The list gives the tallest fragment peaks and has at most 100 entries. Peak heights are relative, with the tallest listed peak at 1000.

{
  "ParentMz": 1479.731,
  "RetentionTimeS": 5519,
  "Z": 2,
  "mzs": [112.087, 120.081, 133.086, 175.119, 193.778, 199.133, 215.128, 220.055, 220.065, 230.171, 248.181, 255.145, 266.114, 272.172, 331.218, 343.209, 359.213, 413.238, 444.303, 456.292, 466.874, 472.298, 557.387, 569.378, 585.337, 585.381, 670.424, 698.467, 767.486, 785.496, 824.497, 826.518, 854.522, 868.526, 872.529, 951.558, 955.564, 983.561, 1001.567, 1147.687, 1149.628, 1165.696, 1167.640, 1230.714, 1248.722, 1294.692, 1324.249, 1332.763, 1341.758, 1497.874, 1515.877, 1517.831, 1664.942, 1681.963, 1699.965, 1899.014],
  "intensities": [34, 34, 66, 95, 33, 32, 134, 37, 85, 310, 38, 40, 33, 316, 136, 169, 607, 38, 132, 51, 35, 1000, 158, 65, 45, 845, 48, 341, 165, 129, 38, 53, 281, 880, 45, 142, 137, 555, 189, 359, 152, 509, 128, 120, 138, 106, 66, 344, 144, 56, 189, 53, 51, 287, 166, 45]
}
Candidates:
- [TMT6plex]-ELILSSEPS[Phospho]PAVT[Phospho]PVT[Phospho]PTTLIAPR - 95%
Matched intensity: 69%
Bonds covered: 14 of 23
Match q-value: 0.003
Protein: Sorting nexin-2 (Snx2, Q9CWK8)
Fragment assignments:
175.12: y1
272.17: y2
343.21: y3
456.29: y4
569.38: y5
670.42: y6
868.53: y8
359.21: b1
472.30: b2
585.38: b3
698.47: b4
785.50: b5
872.53: b6
1001.57: b7
255.15: y2-NH3
951.56: y9-H3PO4
1147.69: y11-H3PO4
767.49: b5-H2O
854.52: b6-H2O
983.56: b7-H2O
1167.64: b9-H3PO4
331.22: a1
444.30: a2
557.39: a3
413.24: internal-PTTL
112.09: R-NH3 immonium
230.17: intact tag

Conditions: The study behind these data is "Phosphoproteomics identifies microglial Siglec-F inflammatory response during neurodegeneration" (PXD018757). The sample material stems from Mus musculus. The sample: method: TMT labelled, phosphopeptide enrichment, LC-MS/MS. Proteins were cut into peptides with trypsin. The fragmentation method was HCD.